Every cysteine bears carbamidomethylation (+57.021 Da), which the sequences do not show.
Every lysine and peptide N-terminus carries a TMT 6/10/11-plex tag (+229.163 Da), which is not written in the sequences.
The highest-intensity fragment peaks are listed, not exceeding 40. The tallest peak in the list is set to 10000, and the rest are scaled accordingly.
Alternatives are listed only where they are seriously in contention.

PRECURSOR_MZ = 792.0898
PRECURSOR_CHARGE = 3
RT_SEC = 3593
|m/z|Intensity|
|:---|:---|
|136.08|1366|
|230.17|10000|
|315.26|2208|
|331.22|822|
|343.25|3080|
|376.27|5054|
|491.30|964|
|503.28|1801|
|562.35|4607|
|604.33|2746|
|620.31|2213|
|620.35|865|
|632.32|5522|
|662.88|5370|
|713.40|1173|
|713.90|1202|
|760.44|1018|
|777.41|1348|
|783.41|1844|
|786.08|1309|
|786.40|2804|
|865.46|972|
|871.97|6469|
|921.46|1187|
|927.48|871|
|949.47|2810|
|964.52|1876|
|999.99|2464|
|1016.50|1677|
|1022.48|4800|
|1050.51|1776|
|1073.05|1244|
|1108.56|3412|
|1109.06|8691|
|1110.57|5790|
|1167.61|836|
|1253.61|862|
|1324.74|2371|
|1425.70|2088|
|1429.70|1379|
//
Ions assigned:
y1 +K	376.27
y2 +D	491.30
y7	1324.74
y7++	662.88
y8++ +T	713.40
y11++ +PGY	871.97
y13++ +CE	1016.50
b1 +I	343.25
b2 +C	503.28
b3 +E	632.32
b5 +PG	786.40
b6 +Y	949.47
b7 +T	1050.51
b13++	999.99
y12-H2O++	927.48
a1	315.26
a3	604.33
a6	921.46
parent-H2O+++	786.08
immonium Y	136.08
intact tag	230.17
y8++ M+1	713.90
Best match: ICEPGYTPSYKEDK
Confidence in the match: firm
Alternatives: none close
Formula: C98[13C]12H171N20[15N]3O32S
Backbone bonds with an ion: 8 of 13
Source protein: Cathepsin B (CTSB, A0ABI7WT34)
Observed mass: 2373.248 Da
Another precursor seems to contribute: TSSDVTSDWK [z=2] - y2 562.35, b4 620.31, y5 865.46, y6 964.52, b8 1022.48, y9 1253.61

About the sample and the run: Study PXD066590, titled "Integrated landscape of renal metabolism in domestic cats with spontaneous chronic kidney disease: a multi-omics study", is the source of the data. Species of origin: Felis catus. Proteolytic enzyme: trypsin. MS instrument: Orbitrap Fusion Lumos.